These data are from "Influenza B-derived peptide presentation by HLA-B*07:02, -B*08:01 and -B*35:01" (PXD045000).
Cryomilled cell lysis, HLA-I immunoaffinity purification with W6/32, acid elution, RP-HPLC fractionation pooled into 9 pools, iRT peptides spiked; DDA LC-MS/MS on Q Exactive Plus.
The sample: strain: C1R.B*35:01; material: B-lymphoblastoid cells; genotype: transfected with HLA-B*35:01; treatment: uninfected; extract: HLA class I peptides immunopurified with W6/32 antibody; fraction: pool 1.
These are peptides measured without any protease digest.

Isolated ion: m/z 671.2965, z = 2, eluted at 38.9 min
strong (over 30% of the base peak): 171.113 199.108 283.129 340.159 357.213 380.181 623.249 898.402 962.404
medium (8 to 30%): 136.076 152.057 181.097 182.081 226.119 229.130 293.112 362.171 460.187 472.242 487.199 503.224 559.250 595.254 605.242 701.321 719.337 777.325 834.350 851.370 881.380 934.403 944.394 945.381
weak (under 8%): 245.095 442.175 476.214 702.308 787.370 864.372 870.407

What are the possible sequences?
M[+15.9949]PSQYPGGQPTY, 99%

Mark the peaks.
  136.08 imm Y
  171.11 int. PT-CO
  181.10 b2-CH4SO
  182.08 y1
  199.11 int. PT
  226.12 int. QP
  245.10 b2
  283.13 y2
  340.16 int. PGGQ
  362.17 y3-H2O
  380.18 y3
  442.18 b4-H2O
  460.19 b4
  476.21 int. PSQY
  559.25 b5-CH4SO
  595.25 a5
  605.24 b5-H2O
  623.25 b5
  701.32 y7-H2O
  702.31 y7-NH3
  719.34 y7
  777.33 b7
  834.35 b8
  898.40 b9-CH4SO
  944.39 b9-H2O
  945.38 b9-NH3
  962.40 b9